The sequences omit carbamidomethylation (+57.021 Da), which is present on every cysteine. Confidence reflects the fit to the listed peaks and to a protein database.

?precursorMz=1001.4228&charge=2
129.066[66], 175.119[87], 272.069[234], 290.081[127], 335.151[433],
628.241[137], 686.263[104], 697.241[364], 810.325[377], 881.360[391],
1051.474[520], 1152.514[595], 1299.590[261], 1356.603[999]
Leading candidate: ECENLGFTGLALCSDCR (0.99)
PTMs: only the fixed ones
Molecular formula: C80H128N24O30S3
Monoisotopic mass: 2000.8390 Da
Explained intensity: 96%
Backbone bonds with an ion: 10 of 16
Source protein: Selenoprotein F (LOC101245367, A0A3Q7GW91)
Taxon: Solanum lycopersicum
Neutral mass: 2000.831 Da
Order not shown by the fragments: E1-C2, E3-L5, G9-L10, C13-D15
Explained peaks: {"175.119": "y1", "272.069": "b2-H2O", "290.081": "b2", "335.151": "y2", "628.241": "b5-H2O", "697.241": "y5", "810.325": "y6", "881.360": "y7", "1051.474": "y9", "1152.514": "y10", "1299.590": "y11", "1356.603": "y12"}

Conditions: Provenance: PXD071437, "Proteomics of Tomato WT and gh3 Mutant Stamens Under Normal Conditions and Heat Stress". In terms of species, the sample is from Solanum lycopersicum. Conditions of this sample: strain: Micro-Tom; material: stamens from 10 mm floral buds. Peptides were generated by digestion with trypsin. The instrument was Q Exactive.